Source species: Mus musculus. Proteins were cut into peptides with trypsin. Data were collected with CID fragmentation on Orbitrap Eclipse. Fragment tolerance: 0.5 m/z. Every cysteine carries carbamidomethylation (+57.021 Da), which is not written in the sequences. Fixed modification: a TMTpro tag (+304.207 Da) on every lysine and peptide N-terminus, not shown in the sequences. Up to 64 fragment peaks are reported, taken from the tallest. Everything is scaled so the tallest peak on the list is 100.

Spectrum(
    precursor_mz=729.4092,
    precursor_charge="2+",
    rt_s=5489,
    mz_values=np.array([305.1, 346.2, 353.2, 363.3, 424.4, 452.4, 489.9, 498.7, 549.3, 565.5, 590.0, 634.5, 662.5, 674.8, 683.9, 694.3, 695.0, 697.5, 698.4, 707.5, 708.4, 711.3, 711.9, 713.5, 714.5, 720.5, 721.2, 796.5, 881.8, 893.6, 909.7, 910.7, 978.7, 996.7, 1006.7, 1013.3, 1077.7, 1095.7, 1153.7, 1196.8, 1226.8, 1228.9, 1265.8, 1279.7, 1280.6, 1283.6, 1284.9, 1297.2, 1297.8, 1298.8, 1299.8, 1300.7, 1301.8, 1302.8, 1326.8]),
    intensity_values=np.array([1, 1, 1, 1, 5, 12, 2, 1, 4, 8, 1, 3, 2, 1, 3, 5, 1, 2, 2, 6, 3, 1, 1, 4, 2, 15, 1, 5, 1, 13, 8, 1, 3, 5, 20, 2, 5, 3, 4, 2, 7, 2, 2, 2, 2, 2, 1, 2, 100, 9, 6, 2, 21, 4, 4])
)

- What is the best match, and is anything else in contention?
  FICALSVTSR
ID confidence: firm

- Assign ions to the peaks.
  363.3 [y3] | 424.4 [a1] | 452.4 [b1] | 565.5 [b2] | 662.5 [y6] | 707.5 [b3-H2O] | 708.4 [b3-H2O M+1] | 720.5 [parent-H2O²⁺] | 796.5 [b4] | 893.6 [y8] | 909.7 [b5] | 910.7 [b5 M+1] | 978.7 [b6-H2O] | 996.7 [b6] | 1006.7 [y9] | 1077.7 [b7-H2O] | 1095.7 [b7] | 1196.8 [b8] | 1265.8 [b9-H2O]

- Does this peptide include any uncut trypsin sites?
  Missed cleavages: none.

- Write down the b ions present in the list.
  b1, b2, b4, b5, b6, b7 and b8.